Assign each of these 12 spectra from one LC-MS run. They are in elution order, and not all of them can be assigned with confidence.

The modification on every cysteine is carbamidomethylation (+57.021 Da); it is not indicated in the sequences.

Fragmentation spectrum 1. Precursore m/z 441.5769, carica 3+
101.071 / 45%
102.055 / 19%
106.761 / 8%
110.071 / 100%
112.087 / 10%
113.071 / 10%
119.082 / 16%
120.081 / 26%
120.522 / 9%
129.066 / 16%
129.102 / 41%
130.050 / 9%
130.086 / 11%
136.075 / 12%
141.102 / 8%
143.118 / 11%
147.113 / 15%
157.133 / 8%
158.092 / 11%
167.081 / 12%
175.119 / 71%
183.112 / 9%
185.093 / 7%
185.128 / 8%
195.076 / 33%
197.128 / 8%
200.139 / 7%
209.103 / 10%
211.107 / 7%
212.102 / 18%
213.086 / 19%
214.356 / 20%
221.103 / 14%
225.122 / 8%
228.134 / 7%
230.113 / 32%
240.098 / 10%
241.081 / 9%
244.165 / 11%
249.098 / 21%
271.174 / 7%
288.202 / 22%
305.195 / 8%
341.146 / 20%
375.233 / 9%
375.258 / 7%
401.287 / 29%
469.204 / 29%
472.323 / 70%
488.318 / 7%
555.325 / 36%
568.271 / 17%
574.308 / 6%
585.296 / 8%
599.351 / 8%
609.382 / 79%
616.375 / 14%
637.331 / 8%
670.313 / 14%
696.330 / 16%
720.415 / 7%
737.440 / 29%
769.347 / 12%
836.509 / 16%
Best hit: QETQVQHALLR
Est. probability: 99%
Protein's organism: Mus musculus
Interpreted peaks: {"imm H": 110.071, "y5": 609.382, "y1": 175.119, "y4": 472.323, "a1": 101.071, "a2": 230.113, "y6": 737.440, "b4-H2O": 469.204, "y3": 401.287, "y2": 288.202, "b3-H2O": 341.146, "imm E": 102.055, "b5-H2O": 568.271, "y7": 836.509, "b6-H2O": 696.330, "y1-NH3": 158.092, "b2-H2O": 240.098, "internal HA": 209.103, "imm R-NH3": 112.087, "b2-NH3": 241.081, "y5^2": 305.195, "internal AL-CO": 157.133, "internal AL": 185.128, "internal QV-CO": 200.139, "y2-NH3": 271.174, "internal QV": 228.134, "y6-NH3": 720.415}

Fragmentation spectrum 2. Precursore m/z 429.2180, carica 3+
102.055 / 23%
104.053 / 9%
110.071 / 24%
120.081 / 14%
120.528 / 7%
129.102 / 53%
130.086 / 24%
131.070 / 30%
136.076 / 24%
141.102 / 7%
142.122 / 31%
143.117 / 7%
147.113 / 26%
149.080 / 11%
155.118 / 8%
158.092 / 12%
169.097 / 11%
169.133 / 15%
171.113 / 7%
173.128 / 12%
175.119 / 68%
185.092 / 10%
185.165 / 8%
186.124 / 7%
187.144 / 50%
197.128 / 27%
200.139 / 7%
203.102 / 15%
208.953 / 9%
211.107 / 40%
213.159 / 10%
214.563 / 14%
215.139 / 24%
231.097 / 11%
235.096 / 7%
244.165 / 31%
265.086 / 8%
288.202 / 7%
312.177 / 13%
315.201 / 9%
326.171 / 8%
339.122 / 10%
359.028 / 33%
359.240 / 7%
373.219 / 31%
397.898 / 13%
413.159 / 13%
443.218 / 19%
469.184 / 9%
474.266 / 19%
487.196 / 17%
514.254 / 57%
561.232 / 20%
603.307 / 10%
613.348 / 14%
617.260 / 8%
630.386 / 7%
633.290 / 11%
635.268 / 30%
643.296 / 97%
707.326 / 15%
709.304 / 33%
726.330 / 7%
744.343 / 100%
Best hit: TTEPLSDQAAPR
Est. probability: 55%
Interpreted peaks: {"b7": 744.343, "y1": 175.119, "imm E": 102.055, "b2": 203.102, "y1-NH3": 158.092, "b2-H2O": 185.092, "b7-H2O": 726.330}

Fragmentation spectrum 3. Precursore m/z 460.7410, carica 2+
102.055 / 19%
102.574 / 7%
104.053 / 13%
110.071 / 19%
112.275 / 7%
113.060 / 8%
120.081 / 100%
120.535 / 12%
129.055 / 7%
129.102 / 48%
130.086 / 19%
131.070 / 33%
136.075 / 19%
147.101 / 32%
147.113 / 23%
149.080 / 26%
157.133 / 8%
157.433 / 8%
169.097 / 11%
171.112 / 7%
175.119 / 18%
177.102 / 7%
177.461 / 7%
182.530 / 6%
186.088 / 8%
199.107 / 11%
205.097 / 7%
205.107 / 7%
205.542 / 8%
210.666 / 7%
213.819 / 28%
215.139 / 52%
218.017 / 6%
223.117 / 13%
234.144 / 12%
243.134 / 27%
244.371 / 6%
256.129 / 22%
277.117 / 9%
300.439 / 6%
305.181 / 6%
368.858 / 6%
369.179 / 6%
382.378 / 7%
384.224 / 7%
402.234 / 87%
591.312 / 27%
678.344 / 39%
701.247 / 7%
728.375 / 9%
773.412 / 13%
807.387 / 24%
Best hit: IEFEPASK
Est. probability: 99%
Interpreted peaks: {"imm F": 120.081, "y4": 402.234, "a2": 215.139, "y1-H2O": 129.102, "y6": 678.344, "b2": 243.134, "y7": 807.387, "y1": 147.113, "internal PAS": 256.129, "y1-NH3": 130.086, "imm E": 102.055, "y2": 234.144, "internal PA": 169.097, "internal EF": 277.117, "y4-H2O": 384.224, "y3": 305.181}

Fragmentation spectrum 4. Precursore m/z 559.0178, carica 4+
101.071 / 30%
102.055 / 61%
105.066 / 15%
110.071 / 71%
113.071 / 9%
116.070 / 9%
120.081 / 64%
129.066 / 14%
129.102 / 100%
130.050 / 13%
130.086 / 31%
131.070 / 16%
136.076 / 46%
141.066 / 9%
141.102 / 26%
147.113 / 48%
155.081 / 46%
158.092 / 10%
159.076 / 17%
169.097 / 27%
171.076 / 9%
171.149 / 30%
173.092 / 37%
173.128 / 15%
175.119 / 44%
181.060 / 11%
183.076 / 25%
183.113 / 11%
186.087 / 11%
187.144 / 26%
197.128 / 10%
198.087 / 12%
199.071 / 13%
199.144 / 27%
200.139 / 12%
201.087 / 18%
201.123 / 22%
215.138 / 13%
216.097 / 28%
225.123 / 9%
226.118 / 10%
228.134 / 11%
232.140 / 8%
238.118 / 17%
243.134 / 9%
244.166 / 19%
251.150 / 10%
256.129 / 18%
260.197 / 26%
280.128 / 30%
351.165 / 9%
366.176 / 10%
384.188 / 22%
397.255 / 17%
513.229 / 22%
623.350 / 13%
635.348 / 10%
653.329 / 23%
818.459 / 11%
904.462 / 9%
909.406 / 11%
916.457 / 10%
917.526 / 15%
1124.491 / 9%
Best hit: EAPASQESQFTDRYPEHLK
Est. probability: 90%
Protein's organism: Mus musculus
Interpreted peaks: {"y1-H2O": 129.102, "imm H": 110.071, "imm F": 120.081, "a1": 102.055, "y1": 147.113, "imm Y": 136.076, "a2": 173.092, "y1-NH3": 130.086, "b3-H2O": 280.128, "imm Q": 101.071, "y2": 260.197, "b2-H2O": 183.076, "y10^2": 653.329, "internal PASQ": 384.188, "internal PASQE": 513.229, "internal PAS": 256.129, "b2": 201.087, "y3": 397.255, "internal PAS-H2O": 238.118, "y5": 623.350, "b4-H2O": 351.165}

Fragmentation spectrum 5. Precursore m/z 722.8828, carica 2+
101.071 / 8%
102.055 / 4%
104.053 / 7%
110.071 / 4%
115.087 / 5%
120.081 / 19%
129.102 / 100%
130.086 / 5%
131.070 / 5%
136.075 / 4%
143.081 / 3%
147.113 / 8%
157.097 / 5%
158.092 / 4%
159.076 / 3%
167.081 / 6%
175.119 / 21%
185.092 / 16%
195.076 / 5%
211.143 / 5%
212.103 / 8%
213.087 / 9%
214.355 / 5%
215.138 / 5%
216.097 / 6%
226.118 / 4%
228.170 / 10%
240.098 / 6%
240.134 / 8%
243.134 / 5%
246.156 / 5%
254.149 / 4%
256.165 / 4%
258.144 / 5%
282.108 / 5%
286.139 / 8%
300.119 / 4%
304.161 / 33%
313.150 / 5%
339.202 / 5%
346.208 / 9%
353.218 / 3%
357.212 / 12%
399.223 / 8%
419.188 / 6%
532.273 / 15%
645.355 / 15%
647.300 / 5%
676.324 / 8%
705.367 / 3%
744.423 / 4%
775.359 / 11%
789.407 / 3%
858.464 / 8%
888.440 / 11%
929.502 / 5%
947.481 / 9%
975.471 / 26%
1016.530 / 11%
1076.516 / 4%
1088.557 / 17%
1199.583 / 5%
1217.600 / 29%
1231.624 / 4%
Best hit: VKELSIQIDDER
Est. probability: 98%
Protein's organism: Mus musculus
Interpreted peaks: {"y2": 304.161, "y10": 1217.600, "y8": 975.471, "y1": 175.119, "y9": 1088.557, "b3": 357.212, "y6": 775.359, "y7": 888.440, "b2": 228.170, "imm Q": 101.071, "y3": 419.188, "b2-NH3": 211.143, "y10-H2O": 1199.583, "b3-H2O": 339.202, "y5": 647.300, "y1-NH3": 158.092, "imm E": 102.055}

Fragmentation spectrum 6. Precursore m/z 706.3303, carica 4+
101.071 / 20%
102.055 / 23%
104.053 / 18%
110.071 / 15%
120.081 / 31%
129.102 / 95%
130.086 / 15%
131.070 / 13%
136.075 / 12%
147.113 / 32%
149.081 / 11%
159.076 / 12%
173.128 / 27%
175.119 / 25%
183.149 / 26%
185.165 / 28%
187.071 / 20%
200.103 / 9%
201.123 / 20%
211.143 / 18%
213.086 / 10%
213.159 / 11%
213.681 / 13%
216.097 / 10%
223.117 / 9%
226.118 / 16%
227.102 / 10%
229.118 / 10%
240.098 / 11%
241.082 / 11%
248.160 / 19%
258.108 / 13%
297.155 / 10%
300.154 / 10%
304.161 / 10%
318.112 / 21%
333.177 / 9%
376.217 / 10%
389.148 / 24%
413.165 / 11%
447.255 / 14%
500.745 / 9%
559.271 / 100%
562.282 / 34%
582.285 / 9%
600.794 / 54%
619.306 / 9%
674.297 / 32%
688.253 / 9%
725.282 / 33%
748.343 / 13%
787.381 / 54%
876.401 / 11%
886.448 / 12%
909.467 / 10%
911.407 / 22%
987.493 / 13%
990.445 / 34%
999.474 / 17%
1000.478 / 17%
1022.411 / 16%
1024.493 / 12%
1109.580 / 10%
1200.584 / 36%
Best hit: DSQHEQPAEKAEVEQETVLDPEGEK
Est. probability: 90%
Protein's organism: Mus musculus
Interpreted peaks: {"y5": 559.271, "y1-H2O": 129.102, "y7": 787.381, "b6": 725.282, "y1": 147.113, "y6": 674.297, "imm E": 102.055, "imm Q": 101.071, "b9": 1022.411, "imm H": 110.071, "y1-NH3": 130.086, "y9": 987.493, "y8": 886.448, "internal PEGE": 413.165, "internal QPA": 297.155, "internal AEV": 300.154, "y3": 333.177}
Probably mixed in: LVPLNQESVEER/2 at m/z 706.87, with y1 175.119, b2 213.159, y2 304.161, y5 619.306, y6 748.343, y7 876.401, y8 990.445, b10 1109.580, y10 1200.584

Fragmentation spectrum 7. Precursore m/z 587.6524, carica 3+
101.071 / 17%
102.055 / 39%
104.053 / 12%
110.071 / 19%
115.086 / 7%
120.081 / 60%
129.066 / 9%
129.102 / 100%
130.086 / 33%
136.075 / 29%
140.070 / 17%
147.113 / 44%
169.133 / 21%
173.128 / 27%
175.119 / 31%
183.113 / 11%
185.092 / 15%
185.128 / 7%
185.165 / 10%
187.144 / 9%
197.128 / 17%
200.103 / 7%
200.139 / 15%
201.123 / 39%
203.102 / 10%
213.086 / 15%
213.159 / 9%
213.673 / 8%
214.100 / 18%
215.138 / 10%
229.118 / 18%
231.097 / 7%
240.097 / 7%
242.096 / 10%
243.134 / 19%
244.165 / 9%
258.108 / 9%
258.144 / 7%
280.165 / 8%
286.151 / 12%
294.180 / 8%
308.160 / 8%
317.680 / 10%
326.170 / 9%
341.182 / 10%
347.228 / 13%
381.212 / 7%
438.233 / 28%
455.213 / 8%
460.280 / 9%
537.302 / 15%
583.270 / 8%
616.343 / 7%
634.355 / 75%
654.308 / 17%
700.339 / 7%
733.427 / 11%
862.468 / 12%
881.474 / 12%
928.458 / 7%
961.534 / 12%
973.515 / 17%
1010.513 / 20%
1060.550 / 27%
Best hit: ETLEQAKVEVPVGSFK
Est. probability: 99%
Protein's organism: Mus musculus
Interpreted peaks: {"y1-H2O": 129.102, "y6": 634.355, "imm F": 120.081, "y1": 147.113, "internal VE-CO": 201.123, "a1": 102.055, "y1-NH3": 130.086, "y4": 438.233, "internal VP-CO": 169.133, "b9-H2O": 1010.513, "internal LE": 243.134, "internal VE": 229.118, "imm Q": 101.071, "b6-H2O": 654.308, "internal VP": 197.128, "b2-H2O": 213.086, "y5": 537.302, "internal AK": 200.139, "y8": 862.468, "b8-H2O": 881.474, "y9": 961.534, "y7": 733.427, "a2": 203.102, "internal PVGS": 341.182, "y6^2": 317.680, "internal TL": 215.138, "internal EQ": 258.108, "internal TL-CO": 187.144, "b3-H2O": 326.170, "b4-H2O": 455.213, "b5-H2O": 583.270, "y2": 294.180, "b2": 231.097, "y3": 381.212, "internal QA": 200.103, "internal EQ-H2O": 240.097, "y6-H2O": 616.343}

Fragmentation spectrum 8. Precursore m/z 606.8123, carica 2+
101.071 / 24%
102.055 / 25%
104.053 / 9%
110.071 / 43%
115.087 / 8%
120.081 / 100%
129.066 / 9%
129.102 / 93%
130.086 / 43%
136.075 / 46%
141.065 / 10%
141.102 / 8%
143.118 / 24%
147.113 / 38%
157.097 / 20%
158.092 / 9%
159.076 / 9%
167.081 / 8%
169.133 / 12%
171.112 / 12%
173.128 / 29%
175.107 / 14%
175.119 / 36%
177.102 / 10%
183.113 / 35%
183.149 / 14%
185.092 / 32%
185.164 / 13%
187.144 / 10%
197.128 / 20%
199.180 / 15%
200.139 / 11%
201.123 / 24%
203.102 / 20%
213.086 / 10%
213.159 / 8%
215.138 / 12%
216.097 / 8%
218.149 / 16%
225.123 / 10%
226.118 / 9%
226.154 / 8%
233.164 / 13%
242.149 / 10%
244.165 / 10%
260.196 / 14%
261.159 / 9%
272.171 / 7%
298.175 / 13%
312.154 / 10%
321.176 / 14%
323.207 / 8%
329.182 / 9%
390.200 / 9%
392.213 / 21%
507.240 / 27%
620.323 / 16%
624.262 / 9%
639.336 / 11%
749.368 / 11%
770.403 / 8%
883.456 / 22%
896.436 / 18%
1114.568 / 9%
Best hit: VTEPFTYDLK
Est. probability: 99%
Protein's organism: Mus musculus
Interpreted peaks: {"imm F": 120.081, "y1-H2O": 129.102, "imm Y": 136.075, "y1-NH3": 130.086, "y1": 147.113, "b2-H2O": 183.113, "a2": 173.128, "imm E": 102.055, "b2": 201.123, "y7": 883.456, "y2": 260.196, "y5": 639.336, "b3-H2O": 312.154, "internal PFTYD": 624.262}

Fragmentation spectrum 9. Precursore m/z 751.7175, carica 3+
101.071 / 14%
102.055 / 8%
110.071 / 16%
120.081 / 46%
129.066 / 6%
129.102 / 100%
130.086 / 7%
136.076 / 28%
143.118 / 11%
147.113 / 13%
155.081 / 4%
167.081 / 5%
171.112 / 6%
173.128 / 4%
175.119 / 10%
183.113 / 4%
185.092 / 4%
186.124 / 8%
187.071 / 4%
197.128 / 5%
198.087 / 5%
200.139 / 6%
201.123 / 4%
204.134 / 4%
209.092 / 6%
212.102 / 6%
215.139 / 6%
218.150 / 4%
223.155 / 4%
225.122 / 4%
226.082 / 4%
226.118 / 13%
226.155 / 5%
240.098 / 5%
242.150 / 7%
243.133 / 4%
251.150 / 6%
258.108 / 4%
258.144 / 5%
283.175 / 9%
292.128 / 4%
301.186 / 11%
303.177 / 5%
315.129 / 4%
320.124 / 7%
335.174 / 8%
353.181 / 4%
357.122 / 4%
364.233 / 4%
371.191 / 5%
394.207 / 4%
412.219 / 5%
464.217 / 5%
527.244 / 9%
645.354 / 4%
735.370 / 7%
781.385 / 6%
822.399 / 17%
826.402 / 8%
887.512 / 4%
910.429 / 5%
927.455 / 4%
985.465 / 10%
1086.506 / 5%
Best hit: LKEQILQADQTYSSALEGMK
Est. probability: 90%
Protein's organism: Mus musculus
Interpreted peaks: {"y1-H2O": 129.102, "imm Y": 136.076, "y8": 822.399, "imm Q": 101.071, "y1": 147.113, "y9": 985.465, "imm E": 102.055, "y3": 335.174, "y1-NH3": 130.086, "y7": 735.370, "y10": 1086.506, "y4": 464.217}

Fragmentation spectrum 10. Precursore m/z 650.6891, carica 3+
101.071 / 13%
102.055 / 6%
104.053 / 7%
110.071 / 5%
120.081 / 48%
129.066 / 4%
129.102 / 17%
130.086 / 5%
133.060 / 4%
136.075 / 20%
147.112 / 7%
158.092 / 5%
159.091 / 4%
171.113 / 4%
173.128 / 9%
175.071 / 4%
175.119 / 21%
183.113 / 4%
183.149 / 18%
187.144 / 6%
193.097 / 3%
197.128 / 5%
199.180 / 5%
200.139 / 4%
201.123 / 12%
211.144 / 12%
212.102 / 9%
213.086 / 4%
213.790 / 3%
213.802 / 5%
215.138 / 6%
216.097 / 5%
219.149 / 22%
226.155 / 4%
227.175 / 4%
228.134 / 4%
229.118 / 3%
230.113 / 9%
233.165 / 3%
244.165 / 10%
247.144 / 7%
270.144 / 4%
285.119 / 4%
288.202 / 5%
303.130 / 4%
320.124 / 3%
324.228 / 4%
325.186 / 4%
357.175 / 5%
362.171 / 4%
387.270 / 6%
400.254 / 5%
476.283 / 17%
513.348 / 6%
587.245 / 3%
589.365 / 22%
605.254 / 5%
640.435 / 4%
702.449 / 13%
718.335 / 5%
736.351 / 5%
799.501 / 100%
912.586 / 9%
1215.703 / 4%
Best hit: VFDSSSISSQLPLLSTIR
Est. probability: 99%
Protein's organism: Mus musculus
Interpreted peaks: {"y7": 799.501, "imm F": 120.081, "y5": 589.365, "a2": 219.149, "y1": 175.119, "internal LP-CO": 183.149, "y4": 476.283, "y6": 702.449, "imm Q": 101.071, "internal SI": 201.123, "internal LP": 211.144, "y8": 912.586, "internal SI-CO": 173.128, "b2": 247.144, "internal TI-CO": 187.144, "internal TI": 215.138, "internal TI-H2O": 197.128, "internal LL-CO": 199.180, "y2": 288.202, "y1-NH3": 158.092, "b6-H2O": 605.254, "internal SQ": 216.097, "b7-H2O": 718.335, "b7": 736.351, "y7^2": 400.254, "b3": 362.171, "internal SSQ": 303.130, "internal LL": 227.175, "internal SS": 175.071, "internal LPL": 324.228, "internal SSQ-H2O": 285.119, "internal SI-H2O": 183.113}

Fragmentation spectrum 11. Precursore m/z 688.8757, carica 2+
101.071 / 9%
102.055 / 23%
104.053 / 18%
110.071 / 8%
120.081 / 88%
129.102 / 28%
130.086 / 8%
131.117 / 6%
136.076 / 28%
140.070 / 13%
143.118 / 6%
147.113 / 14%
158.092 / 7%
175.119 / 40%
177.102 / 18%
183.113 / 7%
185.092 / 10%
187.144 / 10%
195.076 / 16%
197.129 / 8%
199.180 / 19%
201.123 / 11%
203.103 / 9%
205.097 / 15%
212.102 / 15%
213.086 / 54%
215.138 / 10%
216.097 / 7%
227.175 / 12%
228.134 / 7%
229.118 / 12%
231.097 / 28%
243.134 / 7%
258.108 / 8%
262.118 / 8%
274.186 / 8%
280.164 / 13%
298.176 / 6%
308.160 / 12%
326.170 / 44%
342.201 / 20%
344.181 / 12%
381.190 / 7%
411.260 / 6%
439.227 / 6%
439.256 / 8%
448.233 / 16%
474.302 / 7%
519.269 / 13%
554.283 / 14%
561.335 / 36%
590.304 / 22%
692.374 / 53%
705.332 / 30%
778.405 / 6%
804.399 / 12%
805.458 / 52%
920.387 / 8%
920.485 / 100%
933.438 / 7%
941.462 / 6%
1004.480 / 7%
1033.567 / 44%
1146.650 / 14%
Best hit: ETLLDLMSTVVR
Est. probability: 99%
Protein's organism: Mus musculus
Interpreted peaks: {"y8": 920.485, "b2-H2O": 213.086, "y6": 692.374, "y7": 805.458, "y9": 1033.567, "b3-H2O": 326.170, "y1": 175.119, "y5": 561.335, "b2": 231.097, "a1": 102.055, "internal LLD": 342.201, "internal LL-CO": 199.180, "imm M": 104.053, "y10": 1146.650, "b5-H2O": 554.283, "internal LD": 229.118, "b3": 344.181, "internal LL": 227.175, "internal TV": 201.123, "internal TL": 215.138, "internal TL-CO": 187.144, "a2": 203.103, "b4-H2O": 439.256, "y2": 274.186, "internal TL-H2O": 197.129, "y4": 474.302, "internal TV-H2O": 183.113, "y1-NH3": 158.092}

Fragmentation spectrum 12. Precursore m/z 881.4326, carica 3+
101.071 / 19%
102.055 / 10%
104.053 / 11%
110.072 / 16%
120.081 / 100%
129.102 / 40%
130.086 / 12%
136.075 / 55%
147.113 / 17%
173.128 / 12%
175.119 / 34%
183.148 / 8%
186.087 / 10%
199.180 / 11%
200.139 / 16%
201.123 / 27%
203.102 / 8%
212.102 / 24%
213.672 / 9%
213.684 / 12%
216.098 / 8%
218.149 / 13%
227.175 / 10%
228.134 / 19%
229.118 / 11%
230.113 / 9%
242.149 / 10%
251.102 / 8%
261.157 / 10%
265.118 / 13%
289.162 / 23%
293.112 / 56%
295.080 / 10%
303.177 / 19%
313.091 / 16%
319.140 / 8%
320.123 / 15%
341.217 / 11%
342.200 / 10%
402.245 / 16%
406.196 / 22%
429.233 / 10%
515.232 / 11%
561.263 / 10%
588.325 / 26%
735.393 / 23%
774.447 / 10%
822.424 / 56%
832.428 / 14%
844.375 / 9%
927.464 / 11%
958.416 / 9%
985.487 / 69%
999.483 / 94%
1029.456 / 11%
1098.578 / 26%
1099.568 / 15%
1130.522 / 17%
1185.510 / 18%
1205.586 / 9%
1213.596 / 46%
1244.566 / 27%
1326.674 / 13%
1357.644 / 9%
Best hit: ATGATQQDANASSLLDIYSFWLNR
Est. probability: 99%
Protein's organism: Mus musculus
Interpreted peaks: {"imm F": 120.081, "y7": 985.487, "y6": 822.424, "imm Y": 136.075, "y9": 1213.596, "y1": 175.119, "internal SL": 201.123, "y8": 1098.578, "y4": 588.325, "b3-H2O": 212.102, "y2": 289.162, "y5": 735.393, "internal LN": 228.134, "imm Q": 101.071, "b13-H2O": 1185.510, "y3": 402.245, "internal LN-CO": 200.139, "y10": 1326.674, "internal SL-CO": 173.128, "b11": 1029.456, "internal LL-CO": 199.180, "internal LD": 229.118, "internal LLD": 342.200, "internal SLLD": 429.233, "internal LL": 227.175, "internal AN": 186.087, "b9": 844.375, "b3": 230.113, "b10": 958.416, "internal YS": 251.102}

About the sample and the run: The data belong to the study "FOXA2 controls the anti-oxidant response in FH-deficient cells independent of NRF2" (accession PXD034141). Sample: Mus musculus. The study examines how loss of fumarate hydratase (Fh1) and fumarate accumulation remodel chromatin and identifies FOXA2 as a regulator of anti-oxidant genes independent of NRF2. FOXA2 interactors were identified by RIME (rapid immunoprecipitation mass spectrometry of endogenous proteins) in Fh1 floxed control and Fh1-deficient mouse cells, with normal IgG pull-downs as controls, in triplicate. Conditions of this sample: strain: Fh1-/- clone 1 cell line; material: cells; genotype: Fh1 knockout; time: 48 hours culture; extract: RIME immunoprecipitation, on-bead tryptic digest. The protease used was trypsin. How were the spectra acquired? On Q Exactive HF, using HCD.